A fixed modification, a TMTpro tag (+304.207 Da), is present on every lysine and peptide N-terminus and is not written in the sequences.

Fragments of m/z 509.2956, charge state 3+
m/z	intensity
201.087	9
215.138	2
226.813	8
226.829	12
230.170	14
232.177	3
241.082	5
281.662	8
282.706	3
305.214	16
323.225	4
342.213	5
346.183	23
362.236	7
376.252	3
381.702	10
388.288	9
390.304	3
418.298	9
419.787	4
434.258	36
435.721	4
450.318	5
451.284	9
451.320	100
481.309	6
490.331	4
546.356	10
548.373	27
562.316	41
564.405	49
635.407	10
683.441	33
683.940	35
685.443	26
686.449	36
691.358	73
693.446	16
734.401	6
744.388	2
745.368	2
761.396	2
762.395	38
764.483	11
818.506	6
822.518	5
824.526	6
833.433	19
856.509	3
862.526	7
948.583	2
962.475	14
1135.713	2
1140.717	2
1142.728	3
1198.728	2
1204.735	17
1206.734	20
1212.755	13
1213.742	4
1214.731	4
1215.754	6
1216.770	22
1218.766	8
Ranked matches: {"EQEAAELK": "99%"}
Molecular formula: C54[13C]14H114N12[15N]4O22
Monoisotopic mass: 1524.8645 Da
Precursor mass error: +0.3 ppm
Matched intensity: 48%
Bond coverage: 7 of 7
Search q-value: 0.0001
Neutral mass: 1524.865 Da
Peaks accounted for: 201.087 int. EA, 282.706 y(2)^2+, 305.214 intact tag, 434.258 b(1), 451.320 y(1), 562.316 b(2), 564.405 y(2), 691.358 b(3), 693.446 y(3), 734.401 a(4), 744.388 b(4)-H2O, 745.368 b(4)-NH3, 762.395 b(4), 764.483 y(4), 833.433 b(5), 962.475 b(6)

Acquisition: Digestion: trypsin. The experiment used Orbitrap Fusion Lumos as its mass spectrometer.